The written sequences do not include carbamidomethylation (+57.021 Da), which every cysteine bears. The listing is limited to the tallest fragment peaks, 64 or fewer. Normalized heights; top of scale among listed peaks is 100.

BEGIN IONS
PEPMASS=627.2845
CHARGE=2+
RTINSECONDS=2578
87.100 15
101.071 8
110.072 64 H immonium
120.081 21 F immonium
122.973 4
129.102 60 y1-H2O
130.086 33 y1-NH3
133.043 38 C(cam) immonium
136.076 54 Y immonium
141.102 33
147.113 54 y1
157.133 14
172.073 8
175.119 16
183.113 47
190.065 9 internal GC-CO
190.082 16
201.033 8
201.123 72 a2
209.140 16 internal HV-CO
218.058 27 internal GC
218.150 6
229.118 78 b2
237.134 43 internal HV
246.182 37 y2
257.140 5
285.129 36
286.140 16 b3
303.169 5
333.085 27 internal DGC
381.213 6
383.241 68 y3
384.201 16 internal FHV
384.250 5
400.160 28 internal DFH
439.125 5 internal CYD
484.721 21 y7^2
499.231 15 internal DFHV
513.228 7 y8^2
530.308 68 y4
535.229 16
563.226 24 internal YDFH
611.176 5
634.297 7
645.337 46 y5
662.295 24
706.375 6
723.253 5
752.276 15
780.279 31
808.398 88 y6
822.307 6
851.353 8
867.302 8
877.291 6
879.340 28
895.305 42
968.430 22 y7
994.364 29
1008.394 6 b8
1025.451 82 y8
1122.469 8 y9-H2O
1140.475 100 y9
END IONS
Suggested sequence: IDGCYDFHVK, probability 99%
Chemical formula: C56H80N14O17S
Calculated monoisotopic mass: 1252.5547 Da
Mass error: -0.2 ppm
Bond coverage: 9 of 9
Source protein: Alpha-2-macroglobulin (DPMN_107739, A0A9D4K7I7)
Protein's organism: Dreissena polymorpha
Order not shown by the fragments: none

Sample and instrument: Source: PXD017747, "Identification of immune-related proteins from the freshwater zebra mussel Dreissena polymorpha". Sample origin: Dreissena polymorpha. The protein sample was treated with trypsin for digestion. The data come from Q Exactive HF.